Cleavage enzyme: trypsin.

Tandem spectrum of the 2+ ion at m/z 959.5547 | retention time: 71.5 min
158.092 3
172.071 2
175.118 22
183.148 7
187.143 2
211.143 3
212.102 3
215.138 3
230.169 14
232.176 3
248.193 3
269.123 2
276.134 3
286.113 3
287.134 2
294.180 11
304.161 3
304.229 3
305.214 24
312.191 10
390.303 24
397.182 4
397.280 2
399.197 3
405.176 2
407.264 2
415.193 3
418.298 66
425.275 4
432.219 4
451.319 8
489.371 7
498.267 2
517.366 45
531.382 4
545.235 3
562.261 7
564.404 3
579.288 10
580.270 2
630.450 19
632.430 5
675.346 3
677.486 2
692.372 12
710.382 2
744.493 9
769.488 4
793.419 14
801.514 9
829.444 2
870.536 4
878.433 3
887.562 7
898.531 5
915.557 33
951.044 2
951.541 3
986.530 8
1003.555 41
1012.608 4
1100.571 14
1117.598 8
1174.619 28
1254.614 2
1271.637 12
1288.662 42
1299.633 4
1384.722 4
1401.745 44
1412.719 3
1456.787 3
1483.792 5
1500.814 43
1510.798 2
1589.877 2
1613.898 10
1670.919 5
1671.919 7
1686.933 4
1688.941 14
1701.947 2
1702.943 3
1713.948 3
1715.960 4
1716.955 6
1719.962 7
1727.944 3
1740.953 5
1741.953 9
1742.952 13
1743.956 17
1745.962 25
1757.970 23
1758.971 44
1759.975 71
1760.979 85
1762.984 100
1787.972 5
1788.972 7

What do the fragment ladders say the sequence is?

Given a precursor m/z of 959.5547 and a charge of 2+, the neutral mass equals 1917.095 Da.

y ions, from the C-terminus, starting at water plus a proton (19.018):
y1 175.118: +156.100 = R
y2 304.161: +129.043 = E
y3 432.219: +128.058 = Q
y4 579.288: +147.069 = F
y5 692.372: +113.084 = L/I
y6 793.419: +101.047 = T
y8 1003.555: +210.136 = a gap consistent with L/I + P
y9 1117.598: +114.043 = N
y10 1174.619: +57.021 = G
y11 1288.662: +114.043 = N
y12 1401.745: +113.083 = L/I
y13 1500.814: +99.069 = V
Last y ion to whole peptide (MH+): 417.29 = L/I with the terminal +304.21

b series, read from the N-terminus, starting from a proton (1.007):
b1 418.298: +417.291 = L/I with the terminal +304.21
b2 517.366: +99.068 = V
b3 630.450: +113.084 = L/I
b4 744.493: +114.043 = N
b5 801.514: +57.021 = G
b6 915.557: +114.043 = N
b7 1012.608: +97.051 = P

Across the two ladders, b 1012.608 to the complement of y 793.419: 113.08 = L/I

The matching sequence is [+304.2071]-LVINGNPITIFQER, which has a calculated mass of 1917.101 Da. The steps do not tell L from I, so the letters chosen there are not shown by the ladders.

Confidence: secure, 99%
Peak annotations:
b1: 418.298
b2: 517.366
y12: 1401.745
y13: 1500.814
y11: 1288.662
y8: 1003.555
b6: 915.557
y10: 1174.619
a1: 390.303
cleaved tag: 305.214
y1: 175.118
b3: 630.450
y6: 793.419
y9-NH3: 1100.571
y11-NH3: 1271.637
y5: 692.372
internal PIT-H2O: 294.180
y4: 579.288
internal PIT: 312.191
b4: 744.493
b5: 801.514
y9: 1117.598
y8-NH3: 986.530
internal PI-CO: 183.148
y4-NH3: 562.261
a6: 887.562
a2: 489.371
b6-NH3: 898.531
y13-NH3: 1483.792
internal PITI: 425.275
y3: 432.219
b7: 1012.608
y12-NH3: 1384.722
internal IT: 215.138
y3-NH3: 415.193
precursor-NH3 2+ iso1: 951.541
y5-NH3: 675.346
internal FQ: 276.134
internal NGN: 286.113
internal PI: 211.143
y1-NH3: 158.092
y2: 304.161
internal INGN: 399.197
internal NP: 212.102
internal FQE: 405.176
internal GNP: 269.123
internal IT-CO: 187.143
precursor-NH3 2+: 951.044
y2-NH3: 287.134
internal NG: 172.071